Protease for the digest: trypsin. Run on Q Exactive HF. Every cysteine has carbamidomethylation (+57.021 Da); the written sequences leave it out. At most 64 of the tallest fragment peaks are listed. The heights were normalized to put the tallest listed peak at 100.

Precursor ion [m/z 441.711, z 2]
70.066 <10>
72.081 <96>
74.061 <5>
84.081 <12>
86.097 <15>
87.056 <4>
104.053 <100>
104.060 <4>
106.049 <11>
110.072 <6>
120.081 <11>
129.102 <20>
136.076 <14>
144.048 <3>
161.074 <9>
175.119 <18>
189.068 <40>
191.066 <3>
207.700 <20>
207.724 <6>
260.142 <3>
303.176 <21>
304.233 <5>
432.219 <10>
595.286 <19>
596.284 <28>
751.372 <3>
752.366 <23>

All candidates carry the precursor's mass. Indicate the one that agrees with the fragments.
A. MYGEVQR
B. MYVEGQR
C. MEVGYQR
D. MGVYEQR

Option D, MGVYEQR. b and y ions matched: 3 for A, 3 for B, 3 for C and 6 for D.

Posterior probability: 99%
Peak annotations: imm. V at 72.08, imm. M at 104.05, imm. Y at 136.08, a2 at 161.07, y1 at 175.12, b2 at 189.07, a3 at 260.14, y2 at 303.18, y3 at 432.22, y4 at 595.29, y6 at 751.37